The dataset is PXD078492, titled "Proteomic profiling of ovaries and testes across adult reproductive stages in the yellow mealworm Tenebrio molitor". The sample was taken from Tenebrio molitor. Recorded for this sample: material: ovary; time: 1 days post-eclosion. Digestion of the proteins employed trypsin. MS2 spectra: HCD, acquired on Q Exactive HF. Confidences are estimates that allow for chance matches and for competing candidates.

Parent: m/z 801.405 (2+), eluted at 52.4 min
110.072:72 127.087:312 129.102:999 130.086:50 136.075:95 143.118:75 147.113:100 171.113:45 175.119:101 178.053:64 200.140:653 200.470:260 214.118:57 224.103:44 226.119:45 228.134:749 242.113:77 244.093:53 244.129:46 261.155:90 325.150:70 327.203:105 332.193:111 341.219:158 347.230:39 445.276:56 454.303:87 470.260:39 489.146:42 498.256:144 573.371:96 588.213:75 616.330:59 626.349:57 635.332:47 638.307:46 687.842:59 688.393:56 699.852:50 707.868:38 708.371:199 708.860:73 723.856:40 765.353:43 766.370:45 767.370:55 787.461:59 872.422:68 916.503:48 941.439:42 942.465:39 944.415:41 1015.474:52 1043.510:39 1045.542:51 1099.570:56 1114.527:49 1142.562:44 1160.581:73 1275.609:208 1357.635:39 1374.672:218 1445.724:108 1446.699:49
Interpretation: (+57.02)-VAVDDEEVDKIANK - 0.80
Observed mass: 1600.795 Da
Fragment annotation: 147.113 [y1], 261.155 [y2], 332.193 [y3], 445.276 [y4], 573.371 [y5], 688.393 [y6], 787.461 [y7], 916.503 [y8], 1045.542 [y9], 1160.581 [y10], 1275.609 [y11], 638.307 [y11++], 1374.672 [y12], 687.842 [y12++], 1445.724 [y13], 228.134 [b2], 327.203 [b3], 130.086 [y1-NH3], 244.129 [y2-NH3], 1142.562 [y10-H2O], 1357.635 [y12-NH3], 129.102 [a1], 200.140 [a2], 143.118 [int. AV-CO], 171.113 [int. AV], 489.146 [int. DDEE]